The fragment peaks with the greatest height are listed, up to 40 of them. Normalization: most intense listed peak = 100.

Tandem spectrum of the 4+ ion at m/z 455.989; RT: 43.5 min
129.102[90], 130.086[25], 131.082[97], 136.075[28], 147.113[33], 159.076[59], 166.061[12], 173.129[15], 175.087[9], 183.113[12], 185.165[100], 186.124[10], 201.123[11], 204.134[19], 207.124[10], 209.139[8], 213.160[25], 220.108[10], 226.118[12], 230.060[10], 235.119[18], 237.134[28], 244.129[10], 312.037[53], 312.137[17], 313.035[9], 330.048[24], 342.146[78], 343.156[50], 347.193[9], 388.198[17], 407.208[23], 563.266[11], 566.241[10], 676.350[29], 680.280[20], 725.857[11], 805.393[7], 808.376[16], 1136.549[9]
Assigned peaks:
147.113  y1+
204.134  y2+
566.241  y4+
680.280  y5+
808.376  y6+
1136.549  y9+
725.857  y12++
213.160  b2+
129.102  y1-H2O+
130.086  y1-NH3+
186.124  y2-H2O+
388.198  y3-H2O+
185.165  a2+
Peptide matches: {"VLSAADKTNIKNC(cam)W(ox)GK": "90%"}
Elemental formula: C78H129N23O25S

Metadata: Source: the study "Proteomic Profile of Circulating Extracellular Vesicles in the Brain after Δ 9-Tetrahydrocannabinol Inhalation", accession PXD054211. Material from Rattus norvegicus was analysed. Sample conditions: strain: Wistar; material: cerebrospinal fluid extracellular vesicles; extract: size-exclusion EV isolation, RIPA lysis, tryptic digest. The proteins underwent trypsin digestion. Spectra were acquired on Q Exactive HF-X.